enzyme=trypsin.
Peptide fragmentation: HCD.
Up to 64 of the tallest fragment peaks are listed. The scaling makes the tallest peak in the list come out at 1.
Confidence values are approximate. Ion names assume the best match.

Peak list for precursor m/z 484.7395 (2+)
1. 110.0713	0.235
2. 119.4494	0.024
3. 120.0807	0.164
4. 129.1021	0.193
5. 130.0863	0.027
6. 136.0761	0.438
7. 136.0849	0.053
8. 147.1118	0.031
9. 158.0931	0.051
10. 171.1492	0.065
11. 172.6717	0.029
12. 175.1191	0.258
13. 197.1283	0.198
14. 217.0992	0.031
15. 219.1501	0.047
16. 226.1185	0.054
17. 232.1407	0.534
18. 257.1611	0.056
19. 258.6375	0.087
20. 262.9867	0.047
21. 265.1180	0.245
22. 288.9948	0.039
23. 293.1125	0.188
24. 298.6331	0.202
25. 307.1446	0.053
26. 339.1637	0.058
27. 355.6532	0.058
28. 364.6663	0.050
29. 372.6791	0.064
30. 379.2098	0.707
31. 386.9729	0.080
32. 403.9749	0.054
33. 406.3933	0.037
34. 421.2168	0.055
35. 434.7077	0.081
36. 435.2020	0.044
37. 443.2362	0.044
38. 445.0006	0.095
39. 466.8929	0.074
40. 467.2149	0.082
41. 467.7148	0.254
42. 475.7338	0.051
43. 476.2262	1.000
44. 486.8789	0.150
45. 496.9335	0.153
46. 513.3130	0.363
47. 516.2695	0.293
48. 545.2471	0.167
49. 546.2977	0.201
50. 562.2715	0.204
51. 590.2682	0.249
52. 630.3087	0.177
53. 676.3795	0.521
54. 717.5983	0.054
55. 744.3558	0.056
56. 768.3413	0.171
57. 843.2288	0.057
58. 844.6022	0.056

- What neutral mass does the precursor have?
  (m/z − 1.00728) × 2 = 967.464 Da.

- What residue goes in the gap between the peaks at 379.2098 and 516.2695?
  gap=137.0597; residue=histidine (H); residue mass=137.0589

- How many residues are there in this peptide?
  Residue count: 8.

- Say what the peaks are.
  y(1) +R: 175.12
y(2) +G: 232.14
y(3) +F: 379.21
y(4) +H: 516.27
y(4)++: 258.64
y(5) +N: 630.31
y(6) +N: 744.36
y(6)++: 372.68
b(3) +(pyro)-QLN: 339.16
b(5) +NH: 590.27
y(1)-NH3: 158.09
y(5)-NH3++: 307.14
b(4)-H2O: 435.20
a(2): 197.13
a(5): 562.27
parent-H2O++: 475.73
parent-NH3++: 476.23
immonium H: 110.07
immonium F: 120.08

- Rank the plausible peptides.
  (pyro)-QLNNHFGR 99%

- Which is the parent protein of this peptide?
  E3 ubiquitin-protein ligase UBR5 (UBR5, O95071), residues 2258 to 2265.